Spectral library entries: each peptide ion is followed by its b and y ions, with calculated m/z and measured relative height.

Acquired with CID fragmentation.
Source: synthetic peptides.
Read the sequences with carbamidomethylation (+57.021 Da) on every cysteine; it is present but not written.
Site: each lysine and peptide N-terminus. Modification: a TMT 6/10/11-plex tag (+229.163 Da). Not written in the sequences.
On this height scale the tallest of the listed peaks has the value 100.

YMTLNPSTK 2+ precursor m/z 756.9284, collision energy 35
376.276 14 y(1)
393.234 23 b(1)
477.323 11 y(2)
524.274 21 b(2)
564.355 7 y(3)
625.322 30 b(3)
661.408 100 y(4)
738.406 39 b(4)
775.451 40 y(5)
852.449 83 b(5)
888.535 21 y(6)
949.501 3 b(6)
989.583 30 y(7)
1036.533 6 b(7)
1120.623 29 y(8)
1137.581 6 b(8)

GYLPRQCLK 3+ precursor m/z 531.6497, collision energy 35
287.192 4 b(1)
376.276 65 y(1)
408.750 48 b(5)(2+)
450.255 43 b(2)
472.779 4 b(6)(2+)
489.360 48 y(2)
515.805 17 y(6)(2+)
552.795 13 b(7)(2+)
563.339 100 b(3)
572.347 9 y(7)(2+)
609.337 13 b(8)(2+)
649.390 39 y(3)
653.879 17 y(8)(2+)
777.449 26 y(4)

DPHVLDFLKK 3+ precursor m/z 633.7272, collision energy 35
290.158 2 b(3)(2+)
339.692 2 b(4)(2+)
345.197 46 b(1)
367.270 3 y(2)(2+)
376.276 16 y(1)
423.812 4 y(3)(2+)
442.250 2 b(2)
453.748 5 b(6)(2+)
497.347 100 y(4)(2+)
527.282 3 b(7)(2+)
554.860 10 y(5)(2+)
579.309 9 b(3)
611.402 23 y(6)(2+)
660.936 11 y(7)(2+)
678.377 6 b(4)
729.466 6 y(8)(2+)
733.534 6 y(2)
762.453 7 b(9)(2+)
777.992 71 y(9)(2+)
791.461 4 b(5)
846.618 3 y(3)
906.488 36 b(6)
993.686 4 y(4)
1108.713 12 y(5)
1221.797 2 y(6)

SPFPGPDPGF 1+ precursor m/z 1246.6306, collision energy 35
561.323 9 b(3)
686.314 18 y(7)
715.398 3 b(5)
833.383 1 y(8)
927.477 100 b(7)
930.436 11 y(9)
1081.552 2 b(9)

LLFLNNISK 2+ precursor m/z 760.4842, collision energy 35
343.254 81 b(1)
345.721 2 y(4)(2+)
376.276 53 y(1)
402.742 1 y(5)(2+)
456.338 76 b(2)
459.285 3 y(6)(2+)
463.308 81 y(2)
532.819 2 y(7)(2+)
576.392 41 y(3)
589.361 5 y(8)(2+)
603.407 100 b(3)
690.435 56 y(4)
716.491 90 b(4)
804.478 82 y(5)
830.534 34 b(5)
917.562 75 y(6)
944.577 40 b(6)
1057.661 49 b(7)
1064.630 89 y(7)
1144.693 21 b(8)
1177.714 77 y(8)

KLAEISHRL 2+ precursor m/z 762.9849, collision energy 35
425.262 7 y(3)
450.800 7 b(4)(2+)
507.342 4 b(5)(2+)
512.294 19 y(4)
550.858 56 b(6)(2+)
587.428 33 b(1)
619.387 19 b(7)(2+)
625.378 63 y(5)
697.438 100 b(8)(2+)
700.512 15 b(2)
771.549 11 b(3)
825.458 15 y(7)
900.592 74 b(4)
938.542 30 y(8)
1013.676 22 b(5)
1100.708 19 b(6)
1237.767 11 b(7)

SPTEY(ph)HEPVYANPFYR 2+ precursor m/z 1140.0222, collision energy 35
317.202 2 b(1)
414.255 3 b(2)
485.251 2 y(3)
515.303 7 b(3)
582.303 39 y(4)
644.345 18 b(4)
696.346 25 y(5)
756.834 3 b(10)(2+)
767.383 26 y(6)
792.353 3 b(11)(2+)
818.353 2 y(12)(2+)
849.374 6 b(12)(2+)
882.875 3 y(13)(2+)
887.375 12 b(5)
930.447 40 y(7)
933.398 10 y(14)(2+)
971.435 3 b(14)(2+)
981.925 38 y(15)(2+)
1024.434 28 b(6)
1029.515 5 y(8)
1052.966 7 b(15)(2+)
1126.568 100 y(9)
1153.476 50 b(7)
1250.529 2 b(8)
1255.611 24 y(10)
1349.598 23 b(9)
1392.670 21 y(11)
1512.661 16 b(10)
1583.698 17 b(11)
1635.699 18 y(12)
1697.741 27 b(12)
1764.742 5 y(13)
1794.794 1 b(13)
1865.789 9 y(14)
1941.862 1 b(14)
1962.842 21 y(15)